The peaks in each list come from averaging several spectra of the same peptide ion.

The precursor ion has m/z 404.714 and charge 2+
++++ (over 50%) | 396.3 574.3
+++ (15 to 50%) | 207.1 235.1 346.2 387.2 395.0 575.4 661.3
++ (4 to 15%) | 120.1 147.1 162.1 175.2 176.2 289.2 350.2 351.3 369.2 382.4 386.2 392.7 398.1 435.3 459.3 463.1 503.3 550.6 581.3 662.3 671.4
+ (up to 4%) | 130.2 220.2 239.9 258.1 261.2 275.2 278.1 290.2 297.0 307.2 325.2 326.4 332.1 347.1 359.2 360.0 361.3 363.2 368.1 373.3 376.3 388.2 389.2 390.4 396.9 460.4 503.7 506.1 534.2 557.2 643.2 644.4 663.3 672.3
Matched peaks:
- y1 +K, 147.1
- y2 +Q, 275.2
- y3 +A, 346.2
- y4 +I, 459.3
- y5 +D, 574.3
- y6 +S, 661.3
- b2 +FS, 235.1
- b3 +D, 350.2
- b5 +IA, 534.2
- y2-NH3, 258.1
- b3-H2O, 332.1
- a2, 207.1
- y4 isotope, 460.4
- y5 isotope, 575.4
Rank 1: FSDIAQK
Probability correct: 0.99
Mods: none | Calculated mass: 807.4127 Da | Protein match: Thioredoxin-2, mitochondrial (trx2, O94504) | Organism: Schizosaccharomyces pombe | Residues the ladder does not order: none

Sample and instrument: The sample was obtained from Schizosaccharomyces pombe. The fragments were produced by CID. Low-resolution MS/MS; allow 0.5 m/z on fragment masses.